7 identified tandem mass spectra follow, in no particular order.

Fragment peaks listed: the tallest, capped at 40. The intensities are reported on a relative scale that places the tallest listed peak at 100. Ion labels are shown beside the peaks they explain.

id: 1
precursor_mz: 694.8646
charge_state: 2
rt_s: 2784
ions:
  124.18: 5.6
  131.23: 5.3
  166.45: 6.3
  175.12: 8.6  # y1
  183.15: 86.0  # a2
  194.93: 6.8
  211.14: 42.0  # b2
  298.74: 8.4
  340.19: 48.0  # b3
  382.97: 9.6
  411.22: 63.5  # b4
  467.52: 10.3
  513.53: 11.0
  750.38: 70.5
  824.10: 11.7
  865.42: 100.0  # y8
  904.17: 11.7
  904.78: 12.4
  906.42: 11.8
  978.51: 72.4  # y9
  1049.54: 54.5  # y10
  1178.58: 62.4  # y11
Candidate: PLEALN[Deamidated]GGFNLSR 99%
Chemical formula: C61H97N17O20
Matched intensity: 75%
Observed mass: 1387.715 Da

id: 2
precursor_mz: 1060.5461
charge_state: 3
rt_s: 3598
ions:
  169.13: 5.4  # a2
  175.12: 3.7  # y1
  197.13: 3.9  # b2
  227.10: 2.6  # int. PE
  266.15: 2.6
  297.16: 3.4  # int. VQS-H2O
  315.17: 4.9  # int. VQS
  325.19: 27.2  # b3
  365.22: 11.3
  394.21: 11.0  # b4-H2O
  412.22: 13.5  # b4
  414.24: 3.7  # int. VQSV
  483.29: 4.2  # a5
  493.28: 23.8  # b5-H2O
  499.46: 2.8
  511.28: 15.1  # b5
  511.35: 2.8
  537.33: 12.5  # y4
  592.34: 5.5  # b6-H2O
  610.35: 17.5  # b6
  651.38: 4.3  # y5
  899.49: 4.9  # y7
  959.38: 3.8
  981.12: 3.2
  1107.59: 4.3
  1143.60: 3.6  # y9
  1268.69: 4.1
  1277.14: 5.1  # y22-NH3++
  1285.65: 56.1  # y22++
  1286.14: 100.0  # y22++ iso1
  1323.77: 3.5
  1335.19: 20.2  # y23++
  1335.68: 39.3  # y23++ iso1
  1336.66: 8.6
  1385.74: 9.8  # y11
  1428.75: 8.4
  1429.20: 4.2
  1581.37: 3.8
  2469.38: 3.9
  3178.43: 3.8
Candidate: PVQSVVPEMEESGAQLLLEMLTFNPHKR 90%
Chemical formula: C140H227N37O43S2
Matched intensity: 85%
Observed mass: 3178.616 Da

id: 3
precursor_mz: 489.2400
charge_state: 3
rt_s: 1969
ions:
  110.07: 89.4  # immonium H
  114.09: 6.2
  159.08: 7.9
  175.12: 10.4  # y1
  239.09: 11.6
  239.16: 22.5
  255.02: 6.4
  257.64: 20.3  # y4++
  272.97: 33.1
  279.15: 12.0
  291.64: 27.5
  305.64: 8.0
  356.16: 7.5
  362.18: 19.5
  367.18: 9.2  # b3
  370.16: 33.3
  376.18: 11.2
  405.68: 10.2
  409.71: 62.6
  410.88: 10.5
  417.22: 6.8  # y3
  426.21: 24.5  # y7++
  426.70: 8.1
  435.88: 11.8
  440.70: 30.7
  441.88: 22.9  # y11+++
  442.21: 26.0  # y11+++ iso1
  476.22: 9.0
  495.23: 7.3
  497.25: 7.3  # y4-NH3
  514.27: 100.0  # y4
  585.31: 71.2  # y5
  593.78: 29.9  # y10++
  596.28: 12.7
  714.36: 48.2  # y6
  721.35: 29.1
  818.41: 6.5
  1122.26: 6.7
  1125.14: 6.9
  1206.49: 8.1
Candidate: [Carbamyl]-VHSFTHEAPNQR 99%
Chemical formula: C62H92N22O20
Matched intensity: 52%
Observed mass: 1464.698 Da

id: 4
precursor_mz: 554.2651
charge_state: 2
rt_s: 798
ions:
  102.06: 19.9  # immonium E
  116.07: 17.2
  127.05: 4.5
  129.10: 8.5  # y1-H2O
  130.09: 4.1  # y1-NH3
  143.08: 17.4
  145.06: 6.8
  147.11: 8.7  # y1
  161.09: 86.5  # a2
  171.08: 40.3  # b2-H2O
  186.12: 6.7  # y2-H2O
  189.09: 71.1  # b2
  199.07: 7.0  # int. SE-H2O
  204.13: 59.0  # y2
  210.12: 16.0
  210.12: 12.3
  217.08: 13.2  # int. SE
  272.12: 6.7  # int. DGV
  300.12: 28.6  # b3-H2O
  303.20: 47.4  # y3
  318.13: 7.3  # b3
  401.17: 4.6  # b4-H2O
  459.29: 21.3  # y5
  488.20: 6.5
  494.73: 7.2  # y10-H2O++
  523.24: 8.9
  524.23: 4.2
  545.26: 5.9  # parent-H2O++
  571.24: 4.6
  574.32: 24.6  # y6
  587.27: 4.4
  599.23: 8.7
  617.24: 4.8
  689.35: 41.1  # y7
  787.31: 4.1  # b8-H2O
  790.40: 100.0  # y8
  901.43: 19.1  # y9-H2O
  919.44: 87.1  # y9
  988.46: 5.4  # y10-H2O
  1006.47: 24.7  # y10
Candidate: TSETDDGVVGK 99%
Chemical formula: C44H74N12O21
Matched intensity: 87%
Observed mass: 1106.516 Da

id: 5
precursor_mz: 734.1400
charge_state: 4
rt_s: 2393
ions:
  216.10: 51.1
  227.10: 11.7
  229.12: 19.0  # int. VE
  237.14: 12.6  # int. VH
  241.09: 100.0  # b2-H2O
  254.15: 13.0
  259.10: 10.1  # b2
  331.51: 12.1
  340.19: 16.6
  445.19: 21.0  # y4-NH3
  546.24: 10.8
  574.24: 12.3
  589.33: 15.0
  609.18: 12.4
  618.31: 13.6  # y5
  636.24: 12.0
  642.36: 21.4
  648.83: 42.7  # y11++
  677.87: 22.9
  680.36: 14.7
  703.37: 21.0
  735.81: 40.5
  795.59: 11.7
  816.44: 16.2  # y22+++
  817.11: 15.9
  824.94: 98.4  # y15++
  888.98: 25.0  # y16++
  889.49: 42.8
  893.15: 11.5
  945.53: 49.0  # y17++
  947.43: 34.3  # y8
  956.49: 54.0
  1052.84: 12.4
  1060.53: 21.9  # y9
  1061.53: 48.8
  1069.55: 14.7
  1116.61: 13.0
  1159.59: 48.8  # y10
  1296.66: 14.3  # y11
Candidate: [Carbamyl]-SQVETDDLILKPGVVHVIDVDRGEEK 90%
Chemical formula: C126H209N35O45
Matched intensity: 51%
Observed mass: 2932.531 Da

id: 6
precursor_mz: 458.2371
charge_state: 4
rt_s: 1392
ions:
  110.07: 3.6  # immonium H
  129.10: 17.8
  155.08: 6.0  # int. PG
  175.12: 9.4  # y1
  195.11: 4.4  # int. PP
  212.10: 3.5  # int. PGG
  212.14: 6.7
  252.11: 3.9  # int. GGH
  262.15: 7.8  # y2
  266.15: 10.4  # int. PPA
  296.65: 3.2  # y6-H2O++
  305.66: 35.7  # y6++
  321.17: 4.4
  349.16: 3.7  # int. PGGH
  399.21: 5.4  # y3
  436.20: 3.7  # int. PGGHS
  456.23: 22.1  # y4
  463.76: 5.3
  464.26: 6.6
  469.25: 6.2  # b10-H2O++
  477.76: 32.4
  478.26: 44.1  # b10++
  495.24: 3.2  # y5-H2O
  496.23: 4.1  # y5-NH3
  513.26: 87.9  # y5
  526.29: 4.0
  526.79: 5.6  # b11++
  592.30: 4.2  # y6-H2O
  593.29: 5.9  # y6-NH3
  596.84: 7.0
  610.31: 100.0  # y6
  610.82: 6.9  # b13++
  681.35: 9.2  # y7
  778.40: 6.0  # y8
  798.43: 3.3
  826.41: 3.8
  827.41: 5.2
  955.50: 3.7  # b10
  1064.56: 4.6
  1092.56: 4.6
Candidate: KGAGN[Deamidated]SSRPVPPAPGGHSR 90%
Chemical formula: C76H124N28O25
Matched intensity: 79%
Observed mass: 1828.919 Da

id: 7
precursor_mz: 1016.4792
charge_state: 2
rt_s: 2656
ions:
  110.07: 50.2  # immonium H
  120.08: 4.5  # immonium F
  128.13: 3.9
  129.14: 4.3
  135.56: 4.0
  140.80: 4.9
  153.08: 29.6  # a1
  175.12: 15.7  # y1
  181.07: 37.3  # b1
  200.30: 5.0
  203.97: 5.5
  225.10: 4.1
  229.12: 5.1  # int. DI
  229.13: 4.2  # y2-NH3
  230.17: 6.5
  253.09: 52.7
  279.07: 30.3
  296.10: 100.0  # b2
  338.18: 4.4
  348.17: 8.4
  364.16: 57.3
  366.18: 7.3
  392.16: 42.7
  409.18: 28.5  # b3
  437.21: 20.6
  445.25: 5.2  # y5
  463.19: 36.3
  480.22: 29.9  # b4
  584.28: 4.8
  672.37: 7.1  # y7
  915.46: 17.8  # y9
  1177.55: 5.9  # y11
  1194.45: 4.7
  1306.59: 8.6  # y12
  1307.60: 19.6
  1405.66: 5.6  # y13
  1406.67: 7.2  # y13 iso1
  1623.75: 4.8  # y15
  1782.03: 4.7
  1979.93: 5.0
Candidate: [Carbamyl]-HDIAFVEFDNEVQAGAAR 99%
Chemical formula: C88H130N26O30
Matched intensity: 52%
Observed mass: 2030.944 Da

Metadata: Taxonomy: Homo sapiens. Protease used: trypsin. Fragmentation was carried out by HCD.